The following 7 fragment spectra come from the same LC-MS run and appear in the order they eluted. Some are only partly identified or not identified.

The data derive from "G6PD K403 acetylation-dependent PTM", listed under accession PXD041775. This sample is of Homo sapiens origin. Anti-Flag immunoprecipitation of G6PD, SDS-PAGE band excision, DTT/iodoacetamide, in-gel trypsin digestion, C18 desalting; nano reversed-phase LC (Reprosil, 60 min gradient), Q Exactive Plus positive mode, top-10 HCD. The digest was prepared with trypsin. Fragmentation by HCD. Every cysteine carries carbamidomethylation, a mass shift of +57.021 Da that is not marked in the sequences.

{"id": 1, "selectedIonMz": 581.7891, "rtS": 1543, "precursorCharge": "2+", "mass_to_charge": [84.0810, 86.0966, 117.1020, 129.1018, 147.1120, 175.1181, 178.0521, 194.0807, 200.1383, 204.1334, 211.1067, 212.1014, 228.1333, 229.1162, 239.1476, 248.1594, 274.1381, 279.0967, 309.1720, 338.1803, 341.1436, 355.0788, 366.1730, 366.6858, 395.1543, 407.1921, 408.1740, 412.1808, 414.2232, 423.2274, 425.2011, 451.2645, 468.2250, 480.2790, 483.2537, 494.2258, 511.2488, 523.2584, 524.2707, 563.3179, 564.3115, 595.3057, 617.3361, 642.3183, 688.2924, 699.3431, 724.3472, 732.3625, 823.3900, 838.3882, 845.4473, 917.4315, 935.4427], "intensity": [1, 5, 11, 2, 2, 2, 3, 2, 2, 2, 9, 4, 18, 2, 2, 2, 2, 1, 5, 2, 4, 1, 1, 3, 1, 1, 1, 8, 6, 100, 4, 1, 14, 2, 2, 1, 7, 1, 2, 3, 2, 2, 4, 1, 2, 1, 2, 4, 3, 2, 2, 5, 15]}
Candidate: no confident match

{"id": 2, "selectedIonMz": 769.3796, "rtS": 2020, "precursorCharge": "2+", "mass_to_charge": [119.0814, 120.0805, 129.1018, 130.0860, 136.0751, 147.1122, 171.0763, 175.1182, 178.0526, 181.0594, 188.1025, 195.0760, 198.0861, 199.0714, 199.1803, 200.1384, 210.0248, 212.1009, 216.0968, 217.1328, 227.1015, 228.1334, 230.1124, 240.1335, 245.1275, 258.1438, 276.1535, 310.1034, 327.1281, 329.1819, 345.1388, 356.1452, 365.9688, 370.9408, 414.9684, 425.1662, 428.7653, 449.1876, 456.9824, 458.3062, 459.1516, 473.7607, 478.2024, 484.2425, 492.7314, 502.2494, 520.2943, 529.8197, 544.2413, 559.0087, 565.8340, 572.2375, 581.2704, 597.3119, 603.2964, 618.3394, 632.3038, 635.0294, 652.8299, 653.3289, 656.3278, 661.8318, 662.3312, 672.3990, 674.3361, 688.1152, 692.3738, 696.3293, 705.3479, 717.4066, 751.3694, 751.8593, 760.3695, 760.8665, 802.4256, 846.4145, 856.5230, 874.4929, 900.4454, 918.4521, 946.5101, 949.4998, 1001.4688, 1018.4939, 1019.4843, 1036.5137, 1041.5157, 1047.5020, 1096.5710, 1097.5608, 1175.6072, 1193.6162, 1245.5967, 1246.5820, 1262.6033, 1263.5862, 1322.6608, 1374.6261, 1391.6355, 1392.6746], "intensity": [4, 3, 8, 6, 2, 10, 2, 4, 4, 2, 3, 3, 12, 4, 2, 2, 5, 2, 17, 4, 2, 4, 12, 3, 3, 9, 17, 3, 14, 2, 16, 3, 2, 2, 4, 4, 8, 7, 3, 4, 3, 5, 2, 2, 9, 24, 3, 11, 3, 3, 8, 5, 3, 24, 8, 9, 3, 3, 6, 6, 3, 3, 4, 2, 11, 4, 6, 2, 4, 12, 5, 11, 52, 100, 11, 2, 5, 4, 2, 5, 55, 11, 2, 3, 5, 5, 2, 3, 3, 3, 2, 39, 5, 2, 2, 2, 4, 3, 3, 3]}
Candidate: QSEPFFKATPEEK [99%]
Annotated peaks: 120.0805 = imm. F | 129.1018 = y1-H2O | 130.0860 = y1-NH3 | 147.1122 = y1 | 188.1025 = a2 | 198.0861 = b2-H2O | 199.0714 = b2-NH3 | 200.1384 = KA internal | 216.0968 = b2 | 217.1328 = PF-CO internal | 227.1015 = EP internal | 245.1275 = PF internal | 258.1438 = y2-H2O | 276.1535 = y2 | 327.1281 = b3-H2O | 345.1388 = b3 | 356.1452 = PEE internal | 425.1662 = b4-NH3 | 484.2425 = y4-H2O | 502.2494 = y4 | 572.2375 = b5-NH3 | 597.3119 = y10^2 | 603.2964 = y5 | 652.8299 = y11-H2O^2 | 653.3289 = y11-H2O^2 isotope | 656.3278 = y6-H2O | 661.8318 = y11^2 | 662.3312 = y11^2 isotope | 674.3361 = y6 | 692.3738 = PFFKAT internal | 696.3293 = b12^2 | 705.3479 = y12^2 | 760.3695 = precursor-H2O^2 | 760.8665 = precursor-NH3^2 | 802.4256 = y7 | 846.4145 = b7-H2O | 949.4998 = y8 | 1018.4939 = b9-H2O | 1019.4843 = b9-NH3 | 1036.5137 = b9 | 1096.5710 = y9 | 1175.6072 = y10-H2O | 1193.6162 = y10 | 1262.6033 = b11 | 1322.6608 = y11 | 1374.6261 = b12-NH3 | 1391.6355 = b12 | 1392.6746 = y12-NH3

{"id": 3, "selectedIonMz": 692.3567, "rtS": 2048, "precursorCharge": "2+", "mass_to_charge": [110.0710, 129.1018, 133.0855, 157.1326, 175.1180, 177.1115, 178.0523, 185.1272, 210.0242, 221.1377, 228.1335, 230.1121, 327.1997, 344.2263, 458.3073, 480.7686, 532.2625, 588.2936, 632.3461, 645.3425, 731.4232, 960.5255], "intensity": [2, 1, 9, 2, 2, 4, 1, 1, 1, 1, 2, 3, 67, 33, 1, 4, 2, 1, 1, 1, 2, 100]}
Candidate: no reliable match

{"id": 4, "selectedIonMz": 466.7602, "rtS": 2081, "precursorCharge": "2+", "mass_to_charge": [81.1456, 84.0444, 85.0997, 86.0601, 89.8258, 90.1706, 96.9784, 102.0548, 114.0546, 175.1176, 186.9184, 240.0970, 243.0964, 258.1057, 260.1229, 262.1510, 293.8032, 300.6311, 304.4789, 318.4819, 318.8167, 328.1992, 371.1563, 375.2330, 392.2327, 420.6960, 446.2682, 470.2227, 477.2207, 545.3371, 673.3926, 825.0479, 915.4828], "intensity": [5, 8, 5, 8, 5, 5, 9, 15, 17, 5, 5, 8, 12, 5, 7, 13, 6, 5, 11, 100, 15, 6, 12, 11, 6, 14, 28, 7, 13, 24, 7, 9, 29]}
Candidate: unidentified

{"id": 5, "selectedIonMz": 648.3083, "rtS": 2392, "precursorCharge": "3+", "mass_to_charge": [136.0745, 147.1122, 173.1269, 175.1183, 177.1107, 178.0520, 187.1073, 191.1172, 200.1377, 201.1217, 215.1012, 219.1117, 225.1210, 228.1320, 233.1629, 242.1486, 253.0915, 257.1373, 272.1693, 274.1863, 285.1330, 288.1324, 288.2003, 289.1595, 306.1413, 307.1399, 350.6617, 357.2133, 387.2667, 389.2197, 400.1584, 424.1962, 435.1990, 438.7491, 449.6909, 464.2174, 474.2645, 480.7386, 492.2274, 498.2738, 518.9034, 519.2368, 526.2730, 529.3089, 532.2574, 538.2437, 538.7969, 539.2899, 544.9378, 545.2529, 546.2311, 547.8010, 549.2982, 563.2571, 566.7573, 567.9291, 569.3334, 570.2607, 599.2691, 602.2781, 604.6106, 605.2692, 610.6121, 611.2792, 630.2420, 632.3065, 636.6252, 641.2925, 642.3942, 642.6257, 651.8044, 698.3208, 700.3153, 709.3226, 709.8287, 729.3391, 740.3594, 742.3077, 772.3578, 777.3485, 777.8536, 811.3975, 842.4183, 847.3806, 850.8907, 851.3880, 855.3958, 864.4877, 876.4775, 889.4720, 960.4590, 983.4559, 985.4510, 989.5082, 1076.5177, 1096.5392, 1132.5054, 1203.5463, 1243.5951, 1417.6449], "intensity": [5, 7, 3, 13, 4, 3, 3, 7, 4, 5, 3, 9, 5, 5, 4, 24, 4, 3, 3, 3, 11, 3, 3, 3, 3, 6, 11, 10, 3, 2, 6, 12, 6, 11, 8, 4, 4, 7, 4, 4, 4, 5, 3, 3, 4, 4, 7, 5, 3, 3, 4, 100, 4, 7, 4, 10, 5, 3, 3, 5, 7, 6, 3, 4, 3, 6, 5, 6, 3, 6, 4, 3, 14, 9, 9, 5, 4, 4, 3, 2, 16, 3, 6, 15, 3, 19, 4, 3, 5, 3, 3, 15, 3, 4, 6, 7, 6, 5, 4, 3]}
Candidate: LQFHDVAGDIFHQQCK [90%]
Annotated peaks: 147.1122 = y1 | 225.1210 = b2-NH3 | 228.1320 = VAG internal | 242.1486 = b2 | 307.1399 = y2 | 350.6617 = y5^2 | 389.2197 = b3 | 400.1584 = FHD internal | 424.1962 = y6^2 | 435.1990 = y3 | 480.7386 = y7^2 | 492.2274 = b9^2 | 518.9034 = y13^3 | 519.2368 = y13^3 isotope | 526.2730 = b4 | 538.2437 = y8^2 | 546.2311 = y4-NH3 | 563.2571 = y4 | 566.7573 = y9^2 | 567.9291 = y14^3 | 602.2781 = y10^2 | 610.6121 = y15^3 | 641.2925 = b5 | 642.6257 = precursor-NH3^3 | 651.8044 = y11^2 | 700.3153 = y5 | 709.3226 = y12^2 | 709.8287 = y12^2 isotope | 740.3594 = b6 | 777.8536 = y13^2 | 811.3975 = b7 | 847.3806 = y6 | 851.3880 = y14^2 | 960.4590 = y7 | 983.4559 = b9 | 1096.5392 = b10 | 1132.5054 = y9 | 1203.5463 = y10 | 1243.5951 = b11 | 1417.6449 = y12

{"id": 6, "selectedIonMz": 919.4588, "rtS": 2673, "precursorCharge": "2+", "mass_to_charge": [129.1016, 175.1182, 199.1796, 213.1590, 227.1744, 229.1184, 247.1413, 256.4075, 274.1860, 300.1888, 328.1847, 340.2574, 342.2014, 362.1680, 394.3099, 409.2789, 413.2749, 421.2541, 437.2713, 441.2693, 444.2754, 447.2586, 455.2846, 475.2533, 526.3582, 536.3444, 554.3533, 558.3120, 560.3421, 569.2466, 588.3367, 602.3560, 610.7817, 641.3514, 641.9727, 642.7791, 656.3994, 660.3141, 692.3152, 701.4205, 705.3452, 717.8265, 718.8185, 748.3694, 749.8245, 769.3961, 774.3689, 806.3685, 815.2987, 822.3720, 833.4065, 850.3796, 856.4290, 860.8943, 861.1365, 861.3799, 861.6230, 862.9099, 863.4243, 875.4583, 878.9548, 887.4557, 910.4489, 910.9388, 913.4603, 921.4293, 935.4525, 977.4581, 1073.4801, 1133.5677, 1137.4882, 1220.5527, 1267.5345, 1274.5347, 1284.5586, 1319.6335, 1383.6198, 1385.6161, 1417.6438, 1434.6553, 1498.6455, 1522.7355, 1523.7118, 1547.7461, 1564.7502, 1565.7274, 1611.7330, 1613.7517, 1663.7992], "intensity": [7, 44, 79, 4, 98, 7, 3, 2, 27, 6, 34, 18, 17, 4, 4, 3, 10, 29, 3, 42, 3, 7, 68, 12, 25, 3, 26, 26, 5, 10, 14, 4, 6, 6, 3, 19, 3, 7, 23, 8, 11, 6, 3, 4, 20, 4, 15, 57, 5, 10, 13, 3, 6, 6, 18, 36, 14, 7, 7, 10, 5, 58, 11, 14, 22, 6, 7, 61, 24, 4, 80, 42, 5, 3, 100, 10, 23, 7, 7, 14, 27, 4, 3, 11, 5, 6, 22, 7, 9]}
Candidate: LILDVFCGSQM(+15.99)HFVR [99%]
Annotated peaks: 175.1182 = y1 | 199.1796 = a2 | 227.1744 = b2 | 229.1184 = LD internal | 247.1413 = VF internal | 274.1860 = y2 | 328.1847 = LDV internal | 340.2574 = b3 | 342.2014 = ILD internal | 362.1680 = DVF internal | 421.2541 = y3 | 437.2713 = b4-H2O | 441.2693 = ILDV internal | 455.2846 = b4 | 475.2533 = LDVF internal | 526.3582 = a5 | 536.3444 = b5-H2O | 554.3533 = b5 | 558.3120 = y4 | 569.2466 = y9^2 | 610.7817 = y10-CH4SO^2 | 641.3514 = y5-CH4SO | 642.7791 = y10^2 | 660.3141 = y11-CH4SO^2 | 692.3152 = y11^2 | 701.4205 = b6 | 705.3452 = y5 | 717.8265 = y12-CH4SO^2 | 749.8245 = y12^2 | 774.3689 = y13-CH4SO^2 | 806.3685 = y13^2 | 833.4065 = y6 | 862.9099 = y14^2 | 887.4557 = precursor-CH4SO^2 | 910.4489 = precursor-H2O^2 | 910.9388 = precursor-NH3^2 | 913.4603 = y8-CH4SO | 977.4581 = y8 | 1133.5677 = b10 | 1137.4882 = y9 | 1220.5527 = y10-CH4SO | 1267.5345 = y10-NH3 | 1284.5586 = y10 | 1319.6335 = y11-CH4SO | 1383.6198 = y11 | 1417.6438 = b12 | 1434.6553 = y12-CH4SO | 1498.6455 = y12 | 1611.7330 = y13 | 1663.7992 = b14

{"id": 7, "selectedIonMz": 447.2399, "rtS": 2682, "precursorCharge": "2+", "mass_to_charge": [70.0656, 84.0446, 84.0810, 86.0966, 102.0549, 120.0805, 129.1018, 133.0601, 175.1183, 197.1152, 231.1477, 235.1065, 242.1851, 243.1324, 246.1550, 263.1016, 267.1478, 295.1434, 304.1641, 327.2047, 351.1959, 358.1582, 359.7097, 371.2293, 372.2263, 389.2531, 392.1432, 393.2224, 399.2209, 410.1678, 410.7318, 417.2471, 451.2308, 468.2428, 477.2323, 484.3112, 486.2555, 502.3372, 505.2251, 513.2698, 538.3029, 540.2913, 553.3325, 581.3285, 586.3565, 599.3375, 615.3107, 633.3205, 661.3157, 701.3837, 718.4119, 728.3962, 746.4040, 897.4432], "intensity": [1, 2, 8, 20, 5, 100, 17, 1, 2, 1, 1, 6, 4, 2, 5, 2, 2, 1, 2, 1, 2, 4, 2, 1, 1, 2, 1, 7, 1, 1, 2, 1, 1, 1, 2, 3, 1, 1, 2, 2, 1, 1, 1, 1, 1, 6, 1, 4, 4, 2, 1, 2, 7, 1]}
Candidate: EDLFKNK [55%]
Annotated peaks: 84.0446 = imm. E-H2O | 84.0810 = imm. K-NH3 | 86.0966 = imm. L/I | 102.0549 = a1 | 120.0805 = imm. F | 129.1018 = y1-H2O | 358.1582 = b3 | 372.2263 = y3-NH3 | 389.2531 = y3 | 477.2323 = a4 | 505.2251 = b4 | 615.3107 = b5-H2O | 633.3205 = b5